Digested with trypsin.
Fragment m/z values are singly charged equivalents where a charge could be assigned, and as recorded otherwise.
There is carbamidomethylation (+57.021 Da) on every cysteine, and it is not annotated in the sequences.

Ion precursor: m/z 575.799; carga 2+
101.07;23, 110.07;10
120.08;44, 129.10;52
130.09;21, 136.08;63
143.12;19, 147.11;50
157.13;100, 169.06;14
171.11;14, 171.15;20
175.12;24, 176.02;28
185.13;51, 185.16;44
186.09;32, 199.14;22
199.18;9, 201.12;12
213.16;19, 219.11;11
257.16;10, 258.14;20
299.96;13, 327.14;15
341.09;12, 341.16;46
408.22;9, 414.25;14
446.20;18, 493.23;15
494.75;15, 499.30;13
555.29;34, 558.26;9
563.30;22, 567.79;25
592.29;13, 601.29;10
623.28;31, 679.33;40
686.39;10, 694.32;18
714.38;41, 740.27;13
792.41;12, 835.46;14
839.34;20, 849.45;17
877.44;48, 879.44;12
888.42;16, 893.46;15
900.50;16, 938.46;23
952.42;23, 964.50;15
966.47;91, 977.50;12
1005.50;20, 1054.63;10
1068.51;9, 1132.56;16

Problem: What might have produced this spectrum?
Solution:
1. AISSLSVSSDGK (prob. 99%)

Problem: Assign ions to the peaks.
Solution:
| m/z | ion |
|---|---|
| 129.10 | y1-18 |
| 130.09 | y1-17 |
| 147.11 | y1 |
| 157.13 | a2 |
| 185.13 | b2 |
| 493.23 | y5 |
| 592.29 | y6 |
| 679.33 | y7 |
| 792.41 | y8 |
| 879.44 | y9 |
| 966.47 | y10 |

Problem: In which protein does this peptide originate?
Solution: WD repeat-containing protein 43-like (LOC104228411, A0A1U7WGU7, Nicotiana sylvestris), residues 160 to 171; number of other genes with the same peptide: 1.

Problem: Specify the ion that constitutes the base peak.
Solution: Ion a2 is the peak at m/z 157.13: the first 2 residues (AI), charge 1+, minus CO.